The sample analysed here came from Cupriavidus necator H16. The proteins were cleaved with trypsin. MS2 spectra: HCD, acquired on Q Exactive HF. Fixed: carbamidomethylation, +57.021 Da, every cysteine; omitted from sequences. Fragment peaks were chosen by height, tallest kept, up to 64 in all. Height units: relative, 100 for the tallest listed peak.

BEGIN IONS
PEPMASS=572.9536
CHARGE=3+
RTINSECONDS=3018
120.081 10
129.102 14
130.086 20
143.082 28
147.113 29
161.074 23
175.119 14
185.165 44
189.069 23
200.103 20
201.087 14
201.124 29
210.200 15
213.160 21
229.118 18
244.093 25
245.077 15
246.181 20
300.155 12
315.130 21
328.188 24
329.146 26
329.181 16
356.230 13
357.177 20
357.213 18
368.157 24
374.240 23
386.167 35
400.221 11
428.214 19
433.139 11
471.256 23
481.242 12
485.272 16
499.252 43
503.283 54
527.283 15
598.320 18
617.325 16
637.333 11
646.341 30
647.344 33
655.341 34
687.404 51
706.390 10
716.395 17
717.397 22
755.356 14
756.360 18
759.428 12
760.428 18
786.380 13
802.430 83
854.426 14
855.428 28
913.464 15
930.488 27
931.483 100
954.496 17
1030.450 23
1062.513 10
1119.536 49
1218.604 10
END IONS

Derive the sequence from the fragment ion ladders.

Neutral precursor mass: 1715.839 Da, from m/z 572.9536 at charge 3+.

y ions read from the C-terminal end; the starting point is water plus a proton (19.018):
y1 147.113: +128.095 = K
y2 246.181: +99.068 = V
y3 374.240: +128.059 = Q
y4 503.283: +129.043 = E
y6 687.404: +184.121 = a gap that fits A + L/I (order open)
y7 802.430: +115.026 = D
y9 1062.513: +260.083 = a gap that fits E + M (order open)
y10 1119.536: +57.023 = G
y11 1218.604: +99.068 = V
The gap from the last y ion to the whole peptide (MH+) is 498.24, which corresponds to a gap, left open

In the b series, reading runs from the N-terminus and begins at a proton (1.007):
b2 143.082: +142.075 = tentatively A + A
b3 200.103: +57.021 = G
b? 386.167: +186.064 = a gap that fits W, or A + D, or E + G (order open)
b? 499.252: +113.085 = L/I
b? 598.320: +99.068 = V
b? 655.341: +57.021 = G
b? 786.380: +131.039 = M
b? 1030.450: +244.070 = a gap that fits D + E, or M(+15.99) + P (order open)

b 786.380 plus y 802.430 differs from the neutral mass plus two protons by 129.04 = E

Result: [142.075]G[186.064]LVGMED[184.121]EQVK, incomplete where a mass is shown. Mass does not tell L from I, so L stands for either.

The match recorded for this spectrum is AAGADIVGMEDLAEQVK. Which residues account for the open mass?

142.075 Da is AA, whose residues add up to 142.074.
186.064 Da is AD, whose residues add up to 186.064.
184.121 Da is LA, whose residues add up to 184.121.
The peptide's calculated mass is 1715.840 Da.

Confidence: very high
Marked peaks:
802.430,y7
503.283,y4
687.404,y6
1119.536,y10
185.165,int(IV-CO)
499.252,b6
386.167,b5
655.341,b8
147.113,y1
201.124,int(DI-CO)
143.082,b2
329.146,int(AEQ)
244.093,int(GAD)
328.188,int(DIV)
368.157,b5-H2O
161.074,int(GM-CO)
189.069,int(GM)
1030.450,b11
471.256,a6
374.240,y3
315.130,int(AGAD)
213.160,int(IV)
357.177,int(EQV)
200.103,b3
130.086,y1-NH3
246.181,y2
428.214,int(AEQV)
598.320,b7
229.118,int(DI)
357.213,y3-NH3
485.272,y4-H2O
245.077,int(ED)
913.464,y8-H2O
129.102,y1-H2O
201.087,int(AE)
356.230,y3-H2O
786.380,b9
300.155,int(ADI)
481.242,b6-H2O
433.139,int(GMED)
637.333,b8-H2O
1062.513,y9
1218.604,y11